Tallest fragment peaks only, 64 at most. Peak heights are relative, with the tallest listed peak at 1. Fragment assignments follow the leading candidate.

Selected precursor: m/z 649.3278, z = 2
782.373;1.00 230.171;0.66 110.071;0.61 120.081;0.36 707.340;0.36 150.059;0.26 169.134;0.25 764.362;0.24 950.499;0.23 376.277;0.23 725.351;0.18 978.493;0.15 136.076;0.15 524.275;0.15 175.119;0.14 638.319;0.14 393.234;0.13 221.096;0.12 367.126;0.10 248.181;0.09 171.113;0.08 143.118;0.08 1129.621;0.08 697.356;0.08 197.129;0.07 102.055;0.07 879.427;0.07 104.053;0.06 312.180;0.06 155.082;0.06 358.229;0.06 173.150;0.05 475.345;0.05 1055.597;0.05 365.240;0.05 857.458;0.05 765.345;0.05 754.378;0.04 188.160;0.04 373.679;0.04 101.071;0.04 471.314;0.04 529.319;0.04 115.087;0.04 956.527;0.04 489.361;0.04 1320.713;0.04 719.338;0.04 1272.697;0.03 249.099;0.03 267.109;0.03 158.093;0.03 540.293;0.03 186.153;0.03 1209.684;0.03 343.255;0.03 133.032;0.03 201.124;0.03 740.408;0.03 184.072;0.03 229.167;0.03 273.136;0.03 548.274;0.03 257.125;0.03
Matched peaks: 150.059 [y(1)]; 221.096 [y(2)]; 393.234 [b(1)]; 524.275 [b(2)]; 638.319 [b(3)]; 725.351 [b(4)]; 782.373 [b(5)]; 879.427 [b(6)]; 978.493 [b(7)]; 707.340 [b(4)-H2O]; 764.362 [b(5)-H2O]; 765.345 [b(5)-NH3]; 365.240 [a(1)]; 697.356 [a(4)]; 754.378 [a(5)]; 950.499 [a(7)]; 143.118 [int(VA-CO)]; 155.082 [int(GP)]; 169.134 [int(PV-CO)]; 171.113 [int(VA)]; 197.129 [int(PV)]; 104.053 [M immonium]; 136.076 [Y immonium]; 230.171 [cleaved tag]
Peptide: (tmt)-YMNSGPVVAM, very strong, 99%
Molecular formula: C54[13C]4H93N12[15N]O16S2
Cleavages seen: 9 of 9
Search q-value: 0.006
Measured neutral mass: 1296.641 Da
Specificity: one end was not made by the enzyme
Order not fixed by the main ion series: none

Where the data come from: Derived from Homo sapiens. Sample conditions: strain: iPSC line with NKX2-1 GFP and SFTPC tdTomato reporters; material: iPSC-derived alveolar epithelial type 2 cells; genotype: doxycycline-inducible KRAS G12D in AAVS1; extract: whole proteome; tmt mix: doxycycline vs vehicle. Enzyme used for proteolysis: trypsin. The peptides were measured on Q Exactive HF-X. Fragment m/z values are singly charged equivalents where a charge could be assigned, and as recorded otherwise.